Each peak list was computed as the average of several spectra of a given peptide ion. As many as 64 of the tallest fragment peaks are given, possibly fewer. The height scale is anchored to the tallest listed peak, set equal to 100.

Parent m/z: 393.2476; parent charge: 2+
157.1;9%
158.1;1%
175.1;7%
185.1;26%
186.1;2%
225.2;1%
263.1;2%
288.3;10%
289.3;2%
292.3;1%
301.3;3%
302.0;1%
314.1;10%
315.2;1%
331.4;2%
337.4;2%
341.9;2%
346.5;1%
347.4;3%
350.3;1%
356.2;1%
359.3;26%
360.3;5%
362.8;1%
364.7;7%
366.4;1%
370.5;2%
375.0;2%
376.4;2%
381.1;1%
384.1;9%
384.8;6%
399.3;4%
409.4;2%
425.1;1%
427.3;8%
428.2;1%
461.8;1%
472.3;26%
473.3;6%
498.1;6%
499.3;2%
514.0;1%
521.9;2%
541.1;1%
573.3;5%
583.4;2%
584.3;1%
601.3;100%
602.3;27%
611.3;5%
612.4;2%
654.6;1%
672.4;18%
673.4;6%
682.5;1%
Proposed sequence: LAELAIR
Est. probability: 0.99
Competing matches: none found
Mods: none
Elemental formula: C35H64N10O10
Calculated monoisotopic mass: 784.4807 Da
Matched intensity: 81%
Backbone bonds with an ion: 6 of 6
Protein: Succinate-semialdehyde dehydrogenase [NADP(+)] GabD (gabD, P25526)
Residues: 192-198
Species: Escherichia coli
Peak annotations: 157.1 is a2 or y1-H2O, 175.1 is y1, 185.1 is b2, 288.3 is y2, 301.3 is y5 2+, 314.1 is b3, 359.3 is y3, 360.3 is y3 M+1, 384.1 is parent-H2O 2+, 399.3 is a4, 427.3 is b4, 428.2 is b4 M+1, 472.3 is y4, 473.3 is y4 M+1, 601.3 is y5, 602.3 is y5 M+1, 611.3 is b6, 612.4 is b6 M+1, 672.4 is y6, 673.4 is y6 M+1

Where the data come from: Sample source (organism): Escherichia coli. MS/MS fragmentation: CID. MS2 resolution: low (0.5 m/z tolerance).